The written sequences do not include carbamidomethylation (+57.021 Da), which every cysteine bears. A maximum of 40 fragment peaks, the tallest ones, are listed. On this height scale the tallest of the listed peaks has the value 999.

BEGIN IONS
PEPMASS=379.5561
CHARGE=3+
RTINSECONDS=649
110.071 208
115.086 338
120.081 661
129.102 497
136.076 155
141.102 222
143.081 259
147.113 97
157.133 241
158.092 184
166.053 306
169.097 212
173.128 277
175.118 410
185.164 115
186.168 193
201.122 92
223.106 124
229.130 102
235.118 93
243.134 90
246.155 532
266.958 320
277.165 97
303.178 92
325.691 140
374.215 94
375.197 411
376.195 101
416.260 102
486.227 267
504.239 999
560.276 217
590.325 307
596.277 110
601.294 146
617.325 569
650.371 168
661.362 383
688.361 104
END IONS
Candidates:
1. KVTSAPHLGAR (0.99)
PTMs: none | Matched intensity: 20% | Observed mass: 1135.646 Da | Order not fixed by the main ion series: K1-A5
Fragment matches:
- y1, 175.12
- y2, 246.16
- y3, 303.18
- y4, 416.26
- y5^2+, 277.17
- y6, 650.37
- y6^2+, 325.69
- y1-17, 158.09
- y2-17, 229.13
- imm. H, 110.07

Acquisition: The peptides result from digestion with trypsin. MS2 spectra: HCD, acquired on Q Exactive.